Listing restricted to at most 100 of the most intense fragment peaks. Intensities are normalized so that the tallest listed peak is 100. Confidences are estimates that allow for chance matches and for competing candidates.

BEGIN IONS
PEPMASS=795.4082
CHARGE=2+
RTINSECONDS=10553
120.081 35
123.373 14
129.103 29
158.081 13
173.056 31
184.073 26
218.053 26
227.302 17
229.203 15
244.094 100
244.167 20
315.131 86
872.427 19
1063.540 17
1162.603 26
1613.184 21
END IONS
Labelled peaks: 129.10 [y1-H2O] | 173.06 [b1] | 244.09 [b2] | 244.17 [y2] | 315.13 [b3] | 872.43 [b8]
Putative peptide: (+43.01)-EAAIVDMVLETMPK
Reliability: 0.40
Close rivals: another sequence or form - 0.60

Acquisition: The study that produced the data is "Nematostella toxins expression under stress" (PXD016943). Sample origin: Nematostella vectensis. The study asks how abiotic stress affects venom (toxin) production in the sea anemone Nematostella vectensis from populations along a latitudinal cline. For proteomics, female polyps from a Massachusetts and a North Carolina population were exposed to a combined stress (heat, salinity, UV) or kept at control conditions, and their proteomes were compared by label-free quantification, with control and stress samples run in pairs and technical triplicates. Recorded for this sample: material: whole polyps (3 females pooled); strain: North Carolina population; treatment: control (20 °C, normal conditions). Cleaved with trypsin. Measured on Q Exactive (HCD).